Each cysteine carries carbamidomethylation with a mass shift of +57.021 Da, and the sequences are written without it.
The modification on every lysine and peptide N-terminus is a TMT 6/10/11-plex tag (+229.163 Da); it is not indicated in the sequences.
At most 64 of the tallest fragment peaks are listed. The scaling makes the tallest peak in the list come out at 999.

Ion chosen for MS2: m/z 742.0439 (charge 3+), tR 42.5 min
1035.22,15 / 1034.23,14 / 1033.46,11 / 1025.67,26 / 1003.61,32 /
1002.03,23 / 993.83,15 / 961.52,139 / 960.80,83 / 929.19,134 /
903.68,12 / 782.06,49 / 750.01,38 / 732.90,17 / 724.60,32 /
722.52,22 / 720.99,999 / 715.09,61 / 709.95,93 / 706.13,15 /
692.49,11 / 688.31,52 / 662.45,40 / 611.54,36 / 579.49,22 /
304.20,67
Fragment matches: 960.80 [b13++], 304.20 [y2+], 782.06 [b10++], 662.45 [y5+], 611.54 [b7++], 1003.61 [y8+], 724.60 [b9++], 1025.67 [b14++], 722.52 [y10-H2O++]
Assignment: TSM(+15.99)VVTKPEDNEDER
Est. probability: 80%
Runners-up: something else (20%)
Observed mass: 2223.110 Da

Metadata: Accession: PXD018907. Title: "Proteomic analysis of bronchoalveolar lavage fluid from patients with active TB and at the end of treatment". Organism of origin: Homo sapiens. Exploratory study of the host proteome in bronchoalveolar lavage fluid supernatant from tuberculosis patients, comparing active pretreatment TB cases with clinically cured patients at the end of standard 6-month therapy (one of whom later relapsed). All ten patient samples were multiplexed in a single TMT 10-plex set and fractionated into 10 fractions before LC-MS. Recorded for this sample: material: bronchoalveolar lavage fluid supernatant; mixed groups: active TB pretreatment and end of treatment in one TMT set; extract: albumin and IgG depleted, C18 StageTip fractionated peptides; fraction: fraction 2. Proteolysis was carried out with trypsin. Precursors were fragmented using CID; instrument: Orbitrap Fusion Lumos. Fragment masses are of low resolution, good to about 0.5 m/z.